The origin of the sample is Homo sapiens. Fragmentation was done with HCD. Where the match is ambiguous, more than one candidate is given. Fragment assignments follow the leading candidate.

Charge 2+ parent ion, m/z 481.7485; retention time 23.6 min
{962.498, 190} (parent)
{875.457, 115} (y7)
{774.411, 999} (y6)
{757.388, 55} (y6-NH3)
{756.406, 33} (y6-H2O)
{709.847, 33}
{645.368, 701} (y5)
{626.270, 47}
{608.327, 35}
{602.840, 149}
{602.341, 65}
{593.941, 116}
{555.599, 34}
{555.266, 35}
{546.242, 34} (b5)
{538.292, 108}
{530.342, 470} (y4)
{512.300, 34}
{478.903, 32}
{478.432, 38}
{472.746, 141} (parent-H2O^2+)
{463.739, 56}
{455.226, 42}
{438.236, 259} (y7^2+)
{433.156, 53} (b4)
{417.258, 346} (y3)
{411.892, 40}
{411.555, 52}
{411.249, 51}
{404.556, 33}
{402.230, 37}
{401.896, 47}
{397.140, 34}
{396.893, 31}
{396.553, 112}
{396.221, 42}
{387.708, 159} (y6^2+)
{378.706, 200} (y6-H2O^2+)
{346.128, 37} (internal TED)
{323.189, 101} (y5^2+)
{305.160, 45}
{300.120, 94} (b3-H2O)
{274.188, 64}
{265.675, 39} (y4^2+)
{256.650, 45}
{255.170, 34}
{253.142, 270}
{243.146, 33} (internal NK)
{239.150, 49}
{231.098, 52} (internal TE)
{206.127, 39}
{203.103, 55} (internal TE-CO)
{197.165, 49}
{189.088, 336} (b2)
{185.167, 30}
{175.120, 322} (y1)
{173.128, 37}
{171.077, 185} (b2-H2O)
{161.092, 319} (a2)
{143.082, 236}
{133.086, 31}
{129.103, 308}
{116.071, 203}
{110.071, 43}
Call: STEDINKR (secure)
Mass error: -0.4 ppm
Backbone bonds with an ion: 6 of 7
Protein: Cyclin-dependent kinase 16 (CDK16, Q00536)
Residues: 110-117
Species: Homo sapiens
Residues whose order the peaks leave open: N6-K7